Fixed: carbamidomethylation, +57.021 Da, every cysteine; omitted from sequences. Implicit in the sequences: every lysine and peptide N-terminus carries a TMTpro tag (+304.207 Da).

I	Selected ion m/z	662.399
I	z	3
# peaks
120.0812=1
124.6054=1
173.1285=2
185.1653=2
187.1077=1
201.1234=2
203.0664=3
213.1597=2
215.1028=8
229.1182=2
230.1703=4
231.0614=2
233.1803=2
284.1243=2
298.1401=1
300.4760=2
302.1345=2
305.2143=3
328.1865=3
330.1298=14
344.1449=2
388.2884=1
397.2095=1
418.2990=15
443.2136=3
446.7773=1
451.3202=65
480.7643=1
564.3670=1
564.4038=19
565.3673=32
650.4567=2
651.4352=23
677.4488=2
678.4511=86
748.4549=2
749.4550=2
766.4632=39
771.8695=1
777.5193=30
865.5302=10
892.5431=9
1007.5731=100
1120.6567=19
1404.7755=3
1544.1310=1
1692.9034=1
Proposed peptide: LFLVDDLVDSLK
Posterior probability: 99%
Alternatives: none in contention
Modified residues: only the fixed ones
Chemical formula: C80[13C]14H155N15[15N]4O26
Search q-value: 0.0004
Source protein: Reticulon (RTN4, A0A9F3VZH3)
Position in protein: 886-897
Taxon: Python bivittatus
Neutral mass: 1984.175 Da
Order taken from the database: none
Fragment ions: y1 451.3202, y2 564.4038, y3 651.4352, y4 766.4632, y5 865.5302, b1 418.2990, b2 565.3673, b3 678.4511, b4 777.5193, b5 892.5431, b6 1007.5731, b7 1120.6567, y4-H2O 748.4549, a3 650.4567, int. SL-CO 173.1285, int. LV-CO 185.1653, int. VD-CO 187.1077, int. SL 201.1234, int. DS 203.0664, int. LV 213.1597, int. VD 215.1028, int. DL 229.1182, int. DD 231.0614, int. VDS-H2O 284.1243, int. VDS 302.1345, int. LVD 328.1865, int. VDD 330.1298, int. DDL 344.1449, int. LVDD 443.2136, imm(F) 120.0812, cleaved tag 305.2143

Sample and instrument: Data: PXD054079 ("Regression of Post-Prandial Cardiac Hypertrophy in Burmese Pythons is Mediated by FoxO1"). Sample source (organism): Python bivittatus. The digest was prepared with trypsin. The instrument was Q Exactive HF-X. The peak lists were processed by MaxQuant, which moves fragments of known charge to their 1+ m/z.